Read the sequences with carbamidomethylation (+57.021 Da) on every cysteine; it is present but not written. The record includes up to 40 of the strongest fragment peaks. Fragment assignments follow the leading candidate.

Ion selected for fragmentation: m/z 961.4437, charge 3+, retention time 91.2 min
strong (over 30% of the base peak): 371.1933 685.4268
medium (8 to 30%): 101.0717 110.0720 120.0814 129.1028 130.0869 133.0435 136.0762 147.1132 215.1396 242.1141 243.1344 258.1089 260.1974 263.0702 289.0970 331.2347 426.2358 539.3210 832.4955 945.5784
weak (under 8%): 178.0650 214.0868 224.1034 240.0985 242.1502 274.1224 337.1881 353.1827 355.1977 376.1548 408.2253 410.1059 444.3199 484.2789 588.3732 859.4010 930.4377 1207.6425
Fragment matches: immonium Q (101.0717) | immonium F (120.0814) | y1-H2O (129.1028) | y1-NH3 (130.0869) | immonium C(cam) (133.0435) | immonium Y (136.0762) | y1 (147.1132) | a2 (215.1396) | int. PGS-H2O (224.1034) | int. EQ-H2O (240.0985) | int. PGS (242.1141) | int. QL (242.1502) | b2 (243.1344) | int. EQ (258.1089) | y2 (260.1974) | int. M[Oxidation]D (263.0702) | int. LC (274.1224) | int. CQ (289.0970) | y3 (331.2347) | b3-H2O (353.1827) | int. PGSI (355.1977) | b3 (371.1933) | int. DM[Oxidation]L (376.1548) | int. M[Oxidation]DM[Oxidation] (410.1059) | int. PGSIA (426.2358) | y4 (444.3199) | b4 (484.2789) | int. PGSIAL (539.3210) | y6 (588.3732) | y7 (685.4268) | y8 (832.4955) | b8 (859.4010) | b9 (930.4377) | y9 (945.5784) | y11 (1207.6425)
Best match: IEQLCSGAAYCQFM[Oxidation]DM[Oxidation]LFPGSIALK
Probability: 99%
Molecular formula: C126H196N30O39S4
Error: -2.3 ppm
Bond coverage: 14 of 24
From protein: Microtubule-associated protein RP/EB family member 1 (MAPRE1, Q15691)
Position in protein: 35-59
Protein's organism: Homo sapiens
Neutral mass: 2881.309 Da
Order taken from the database: I1-E2, C5-A8, Y10-M14, D15-M16, G20-S21

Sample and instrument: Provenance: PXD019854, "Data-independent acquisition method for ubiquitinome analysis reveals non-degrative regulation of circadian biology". The sample was sourced from Homo sapiens. Conditions of this sample: strain: U2OS; material: cells; treatment: MG132 (proteasome inhibitor); dose: 10 µM; time: 4 h; medium: DMEM with 10% fetal bovine serum; extract: diGly (K-ε-GG) antibody enrichment; fraction: pool P1. The digesting enzyme was trypsin. Mass spectrometer Q Exactive, fragmentation HCD.